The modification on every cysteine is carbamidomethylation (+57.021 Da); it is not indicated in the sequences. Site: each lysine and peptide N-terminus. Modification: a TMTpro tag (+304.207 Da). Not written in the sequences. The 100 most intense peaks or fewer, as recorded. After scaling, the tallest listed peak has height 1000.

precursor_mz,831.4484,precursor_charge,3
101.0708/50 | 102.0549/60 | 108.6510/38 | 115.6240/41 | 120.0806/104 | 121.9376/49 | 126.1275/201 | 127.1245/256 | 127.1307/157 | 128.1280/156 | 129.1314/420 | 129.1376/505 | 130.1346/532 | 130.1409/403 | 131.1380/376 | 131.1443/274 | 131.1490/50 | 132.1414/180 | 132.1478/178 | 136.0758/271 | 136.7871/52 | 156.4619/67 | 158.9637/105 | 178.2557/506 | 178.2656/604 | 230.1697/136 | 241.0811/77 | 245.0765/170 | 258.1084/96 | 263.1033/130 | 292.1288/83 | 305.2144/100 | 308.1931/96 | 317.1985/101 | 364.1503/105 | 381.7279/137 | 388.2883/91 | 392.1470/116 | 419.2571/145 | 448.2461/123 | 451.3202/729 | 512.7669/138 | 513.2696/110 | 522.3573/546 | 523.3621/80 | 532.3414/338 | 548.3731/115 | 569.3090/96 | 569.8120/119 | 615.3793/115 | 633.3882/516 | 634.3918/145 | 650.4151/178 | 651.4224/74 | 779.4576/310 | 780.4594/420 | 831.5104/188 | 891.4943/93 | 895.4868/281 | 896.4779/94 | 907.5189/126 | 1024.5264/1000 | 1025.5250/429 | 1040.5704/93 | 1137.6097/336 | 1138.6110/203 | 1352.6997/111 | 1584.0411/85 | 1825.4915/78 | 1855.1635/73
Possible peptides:
1. NITFDELVDAYQEQAK | firm, 99%
Precursor error: +5.7 ppm; Matched intensity: 76%; Bond coverage: 12 of 15; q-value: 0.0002; From protein: Methionine synthase (Mtr, A6H5Y3); Residues whose order the peaks leave open: V8-Y11
Explained peaks: immonium Q (101.0708); immonium E (102.0549); immonium F (120.0806); tag reporter (126.1275); tag reporter (127.1245); tag reporter (127.1307); tag reporter (128.1280); tag reporter (129.1314); tag reporter (129.1376); tag reporter (130.1346); tag reporter (130.1409); tag reporter (131.1380); tag reporter (131.1443); tag reporter (131.1490); tag reporter (132.1414); tag reporter (132.1478); immonium Y (136.0758); internal-DE (245.0765); internal-QE (258.1084); internal-FD (263.1033); internal-YQ (292.1288); cleaved tag (305.2144); y3-NH3++ (317.1985); internal-TFD (364.1503); internal-FDE (392.1470); b1 (419.2571); y1 (451.3202); y2 (522.3573); y2 isotope (523.3621); b2 (532.3414); b3-H2O (615.3793); b3 (633.3882); b3 isotope (634.3918); y3 (650.4151); y3 isotope (651.4224); y4 (779.4576); b4 (780.4594); b5 (895.4868); y5 (907.5189); b6 (1024.5264); b6 isotope (1025.5250); b7 (1137.6097); b7 isotope (1138.6110)

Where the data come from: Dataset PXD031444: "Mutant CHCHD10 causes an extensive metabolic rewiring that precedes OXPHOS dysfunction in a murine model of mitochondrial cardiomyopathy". Source species: Mus musculus. Sample conditions: material: heart. Enzyme used for proteolysis: trypsin. The spectra come from Orbitrap Fusion Lumos, and fragmentation was by HCD.